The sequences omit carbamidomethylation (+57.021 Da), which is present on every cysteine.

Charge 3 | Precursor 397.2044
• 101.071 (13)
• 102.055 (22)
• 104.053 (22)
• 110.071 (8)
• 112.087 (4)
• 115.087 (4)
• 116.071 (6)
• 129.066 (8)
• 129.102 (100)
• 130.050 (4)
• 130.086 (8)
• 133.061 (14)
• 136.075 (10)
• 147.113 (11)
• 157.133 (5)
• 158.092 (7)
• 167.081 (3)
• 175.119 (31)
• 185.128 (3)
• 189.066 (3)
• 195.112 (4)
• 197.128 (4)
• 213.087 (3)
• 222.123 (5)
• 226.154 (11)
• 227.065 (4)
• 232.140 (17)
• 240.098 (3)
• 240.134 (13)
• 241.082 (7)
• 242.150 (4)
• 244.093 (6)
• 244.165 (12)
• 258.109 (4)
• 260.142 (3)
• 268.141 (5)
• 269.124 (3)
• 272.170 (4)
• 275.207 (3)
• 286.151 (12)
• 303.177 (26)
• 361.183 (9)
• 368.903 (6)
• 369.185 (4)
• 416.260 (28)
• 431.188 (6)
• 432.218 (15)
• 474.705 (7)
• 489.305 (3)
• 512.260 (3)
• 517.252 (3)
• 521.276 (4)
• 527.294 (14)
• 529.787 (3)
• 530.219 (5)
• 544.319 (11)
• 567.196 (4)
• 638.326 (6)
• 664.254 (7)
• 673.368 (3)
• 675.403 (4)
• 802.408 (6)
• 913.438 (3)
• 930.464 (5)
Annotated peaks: y1+ = 175.119, y2+ = 303.177, y3+ = 416.260, y4+ = 544.319, y5+ = 673.368, y6+ = 802.408, y6+++ = 268.141, y7+ = 930.464, y8++ = 529.787, b2+ = 260.142, b4+ = 517.252, y1-NH3+ = 158.092, y2-NH3+ = 286.151, y4-NH3+ = 527.294, y7-NH3+ = 913.438, y8-NH3++ = 521.276, imm. Q = 101.071, imm. E = 102.055, imm. M = 104.053, imm. R-NH3 = 112.087
Peptide call: MKQEEQLQR
Confidence: 0.99
Calculated mass: 1188.5921 Da | Explained intensity: 38% | Backbone bonds with an ion: 8 of 8 | Taxon: Homo sapiens | Observed mass: 1188.591 Da | Order not fixed by the main ion series: none

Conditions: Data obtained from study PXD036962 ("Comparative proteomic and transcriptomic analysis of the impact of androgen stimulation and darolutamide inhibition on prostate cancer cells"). The sample was sourced from Homo sapiens. The sample: strain: VCaP; material: prostate cancer cell line. Cleavage enzyme: trypsin. Recorded with HCD fragmentation (instrument: Q Exactive Plus).